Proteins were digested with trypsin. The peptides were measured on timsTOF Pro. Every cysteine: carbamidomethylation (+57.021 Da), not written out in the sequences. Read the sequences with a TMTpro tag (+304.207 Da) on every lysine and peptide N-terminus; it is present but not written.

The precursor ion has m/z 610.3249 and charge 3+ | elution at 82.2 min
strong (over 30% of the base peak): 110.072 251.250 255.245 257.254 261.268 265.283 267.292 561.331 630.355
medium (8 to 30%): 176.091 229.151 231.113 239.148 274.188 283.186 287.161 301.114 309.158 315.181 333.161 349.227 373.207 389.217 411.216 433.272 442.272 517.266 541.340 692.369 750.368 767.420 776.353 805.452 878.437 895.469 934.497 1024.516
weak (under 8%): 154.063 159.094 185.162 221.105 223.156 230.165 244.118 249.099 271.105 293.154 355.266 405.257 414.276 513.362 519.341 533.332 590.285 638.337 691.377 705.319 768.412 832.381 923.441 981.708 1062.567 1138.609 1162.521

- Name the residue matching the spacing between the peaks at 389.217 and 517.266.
  Observed 128.049, residue mass 128.059, matched to glutamine (Q).

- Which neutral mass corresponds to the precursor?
  1827.953 Da, found by subtracting 1.00728 from the m/z and multiplying the difference by 3.

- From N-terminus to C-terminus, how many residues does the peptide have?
  12 residues in total.

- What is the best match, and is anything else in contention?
  QQMLEQHLQDVR
Confidence: very strong

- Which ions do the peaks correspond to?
  immonium H	110.072
y2	274.188
y3	389.217
b1	433.272
y4	517.266
a2	533.332
b2	561.331
y5	630.355
b3	692.369
y6	767.420
b4	805.452
y7-17	878.437
y7	895.469
b5	934.497
y8	1024.516
b6	1062.567

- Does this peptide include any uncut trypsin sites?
  Zero.

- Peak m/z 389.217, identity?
  The peak at m/z 389.217 is the ion y3, which here means the last 3 residues (DVR), charge 1+.

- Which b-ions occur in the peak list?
  b1, b2, b3, b4, b5 and b6.